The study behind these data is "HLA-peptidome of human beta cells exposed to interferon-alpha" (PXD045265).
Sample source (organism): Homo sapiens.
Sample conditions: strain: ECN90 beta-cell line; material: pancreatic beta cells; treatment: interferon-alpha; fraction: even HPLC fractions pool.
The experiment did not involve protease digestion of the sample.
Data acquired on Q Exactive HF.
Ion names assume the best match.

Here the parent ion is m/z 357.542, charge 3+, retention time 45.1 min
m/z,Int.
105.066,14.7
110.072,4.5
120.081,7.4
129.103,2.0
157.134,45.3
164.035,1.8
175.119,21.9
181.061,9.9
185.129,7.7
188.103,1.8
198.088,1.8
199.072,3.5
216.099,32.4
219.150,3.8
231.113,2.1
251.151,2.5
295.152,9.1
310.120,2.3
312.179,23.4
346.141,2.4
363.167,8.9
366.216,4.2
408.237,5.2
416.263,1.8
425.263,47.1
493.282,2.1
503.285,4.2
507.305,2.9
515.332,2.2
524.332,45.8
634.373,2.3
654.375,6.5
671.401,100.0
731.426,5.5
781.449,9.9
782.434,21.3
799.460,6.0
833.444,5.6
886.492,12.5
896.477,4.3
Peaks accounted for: 110.072 -> immonium H, 120.081 -> immonium F, 157.134 -> a2, 175.119 -> y1, 185.129 -> b2, 188.103 -> SQ-CO internal, 198.088 -> SQ-H2O internal, 216.099 -> SQ internal, 251.151 -> IH internal, 295.152 -> y2-NH3, 312.179 -> y2, 363.167 -> SQF internal, 408.237 -> y3-NH3, 425.263 -> y3, 507.305 -> y4-NH3, 524.332 -> y4, 654.375 -> y5-NH3, 671.401 -> y5, 782.434 -> y6-NH3, 799.460 -> y6, 886.492 -> y7
Candidates:
  ALSQFVIHR - confident
Calculated monoisotopic mass: 1069.6033 Da
Cleavages seen: 7 of 8
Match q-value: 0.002
From protein: Probable phospholipid-transporting ATPase IIA (ATP9A, O75110)
Location: 841-849